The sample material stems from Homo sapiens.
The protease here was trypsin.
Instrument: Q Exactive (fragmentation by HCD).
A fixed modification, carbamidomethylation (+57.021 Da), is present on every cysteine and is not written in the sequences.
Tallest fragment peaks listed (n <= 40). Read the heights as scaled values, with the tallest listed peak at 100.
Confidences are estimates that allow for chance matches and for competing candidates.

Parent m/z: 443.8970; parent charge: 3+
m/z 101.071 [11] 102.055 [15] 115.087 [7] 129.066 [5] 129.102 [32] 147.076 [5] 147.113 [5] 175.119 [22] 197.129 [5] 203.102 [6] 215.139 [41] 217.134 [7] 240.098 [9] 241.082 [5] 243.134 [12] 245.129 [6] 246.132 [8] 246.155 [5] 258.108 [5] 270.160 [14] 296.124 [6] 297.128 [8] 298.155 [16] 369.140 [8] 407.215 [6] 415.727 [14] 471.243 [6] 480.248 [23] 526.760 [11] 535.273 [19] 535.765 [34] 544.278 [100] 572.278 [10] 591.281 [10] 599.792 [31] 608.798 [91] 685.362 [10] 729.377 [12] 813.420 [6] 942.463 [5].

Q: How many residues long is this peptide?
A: Residues: 10.

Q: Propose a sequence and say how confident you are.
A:
- LEQEQLERER, probability 99%

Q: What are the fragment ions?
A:
immonium Q: 101.071
immonium E: 102.055
y1: 175.119
a2: 215.139
internal-EQ-H2O: 240.098
b2: 243.134
internal-EQ: 258.108
y6-NH3 2+: 407.215
y6 2+: 415.727
y7-H2O 2+: 471.243
y7 2+: 480.248
y8-H2O 2+: 535.273
y8-NH3 2+: 535.765
y8 2+: 544.278
y4-NH3: 572.278
y9-H2O 2+: 599.792
y9 2+: 608.798
y5-NH3: 685.362
y6-NH3: 813.420
y7-NH3: 942.463

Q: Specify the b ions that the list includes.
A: b2.

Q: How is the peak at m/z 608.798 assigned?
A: The ion at m/z 608.798 is y9 2+, corresponding to the last 9 residues (EQEQLERER), charge 2+.